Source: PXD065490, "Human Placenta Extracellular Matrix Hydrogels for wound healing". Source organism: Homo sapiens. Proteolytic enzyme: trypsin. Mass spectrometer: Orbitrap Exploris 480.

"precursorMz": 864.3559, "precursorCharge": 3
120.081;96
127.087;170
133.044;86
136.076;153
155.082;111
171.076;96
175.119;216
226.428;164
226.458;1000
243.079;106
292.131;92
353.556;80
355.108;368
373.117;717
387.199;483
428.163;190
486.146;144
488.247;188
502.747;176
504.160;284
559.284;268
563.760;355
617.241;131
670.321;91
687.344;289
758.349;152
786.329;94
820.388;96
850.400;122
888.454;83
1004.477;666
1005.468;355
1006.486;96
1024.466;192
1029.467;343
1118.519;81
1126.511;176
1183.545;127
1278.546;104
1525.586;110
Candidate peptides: {"C(+39.99)VNM(+15.99)IGTYQC(+57.02)SC(+57.02)NPGYQATPDR": 0.75, "another sequence or form": 0.25}
Peak labels:
120.081;96 <?>
127.087;170 <internal PG-CO>
133.044;86 <C(cam) immonium>
136.076;153 <Y immonium>
155.082;111 <internal PG>
171.076;96 <?>
175.119;216 <y1>
226.428;164 <?>
226.458;1000 <?>
243.079;106 <b2>
292.131;92 <internal YQ>
353.556;80 <?>
355.108;368 <?>
373.117;717 <?>
387.199;483 <y3>
428.163;190 <?>
486.146;144 <b4-H2O>
488.247;188 <y4>
502.747;176 <y9(2+)>
504.160;284 <b4>
559.284;268 <y5>
563.760;355 <?>
617.241;131 <b5>
670.321;91 <y6-NH3>
687.344;289 <y6>
758.349;152 <?>
786.329;94 <?>
820.388;96 <?>
850.400;122 <y7>
888.454;83 <?>
1004.477;666 <y9>
1005.468;355 <?>
1006.486;96 <?>
1024.466;192 <?>
1029.467;343 <?>
1118.519;81 <y10>
1126.511;176 <?>
1183.545;127 <?>
1278.546;104 <y11>
1525.586;110 <?>